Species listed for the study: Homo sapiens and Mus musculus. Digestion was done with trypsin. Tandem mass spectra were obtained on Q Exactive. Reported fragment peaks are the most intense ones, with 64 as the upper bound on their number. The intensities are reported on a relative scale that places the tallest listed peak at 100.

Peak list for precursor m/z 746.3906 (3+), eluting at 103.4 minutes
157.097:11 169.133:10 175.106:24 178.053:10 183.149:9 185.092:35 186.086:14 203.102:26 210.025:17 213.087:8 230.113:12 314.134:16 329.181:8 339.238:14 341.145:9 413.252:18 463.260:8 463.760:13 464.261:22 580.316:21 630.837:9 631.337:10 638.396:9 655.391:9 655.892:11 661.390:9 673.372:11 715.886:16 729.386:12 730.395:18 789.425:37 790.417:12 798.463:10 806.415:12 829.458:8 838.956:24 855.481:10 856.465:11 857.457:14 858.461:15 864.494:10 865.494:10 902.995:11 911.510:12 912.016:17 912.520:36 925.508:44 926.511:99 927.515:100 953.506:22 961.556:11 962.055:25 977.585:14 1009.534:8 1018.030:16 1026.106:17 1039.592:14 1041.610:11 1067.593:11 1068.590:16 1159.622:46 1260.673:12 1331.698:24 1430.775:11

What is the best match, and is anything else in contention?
{"TTETQVFVATPQKNFLQER": 0.99}

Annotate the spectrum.
806.42,y6+
1159.62,y9+
580.32,y9++
1260.67,y10+
630.84,y10++
1331.70,y11+
1430.78,y12+
715.89,y12++
789.43,y13++
838.96,y14++
903.00,y15++
953.51,y16++
1018.03,y17++
203.10,b2+
1009.53,y17-NH3++
185.09,b2-H2O+
314.13,b3-H2O+
175.11,a2+
329.18,int(TQV)
631.34,y10++ 13C

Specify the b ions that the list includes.
b2.

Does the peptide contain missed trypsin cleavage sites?
The number of missed sites is 1: after K13.

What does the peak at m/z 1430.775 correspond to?
mz=1430.775; ion=y12+; description=the last 12 residues (VATPQKNFLQER), charge 1+

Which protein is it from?
Histidine--tRNA ligase, mitochondrial (HARS2, P49590, Homo sapiens), residues 407 to 425 (other genes whose proteins hold it: 1).